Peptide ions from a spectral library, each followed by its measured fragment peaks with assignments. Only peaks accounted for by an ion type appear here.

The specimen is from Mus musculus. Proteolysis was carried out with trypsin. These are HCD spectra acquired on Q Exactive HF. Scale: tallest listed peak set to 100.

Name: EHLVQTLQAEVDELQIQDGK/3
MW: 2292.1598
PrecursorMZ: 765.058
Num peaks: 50
129.102 27 y1-H2O+
147.112 15 y1+
173.092 14 int(AE-CO)
187.144 16 int(TL-CO)
200.103 19 int(QA)
201.087 45 int(AE)
204.134 70 y2+
215.102 16 int(VD)
215.138 16 int(TL)
242.149 64 int(LQ)
245.076 44 int(DE)
249.097 27 b2-H2O+
267.108 56 b2+
319.161 71 y3+
329.145 19 int(QAE)
344.144 23 int(EVD)
345.679 18 b6-H2O++
354.687 14 b6++
358.160 23 int(DEL)
362.181 23 b3-H2O+
380.191 76 b3+
402.225 21 b7-H2O++
429.208 34 y4-H2O+
430.192 55 y4-NH3+
447.219 78 y4+
461.248 22 b4-H2O+
475.257 19 b8++
479.261 48 b4+
486.218 25 int(DELQ)
510.776 19 b9++
560.303 92 y5+
589.306 19 b5-H2O+
607.318 53 b5+
670.353 16 y6-H2O+
671.337 44 y6-NH3+
688.360 56 y6+
690.355 76 b6-H2O+
708.365 87 b6+
801.444 54 y7+
803.438 47 b7-H2O+
821.449 59 b7+
930.487 32 y8+
949.510 38 b8+
1020.544 34 b9+
1045.512 100 y9+
1131.569 14 b10-H2O+
1144.578 44 y10+
1149.593 38 b10+
1273.617 20 y11+
1344.661 23 y12+
Match confidence: 99%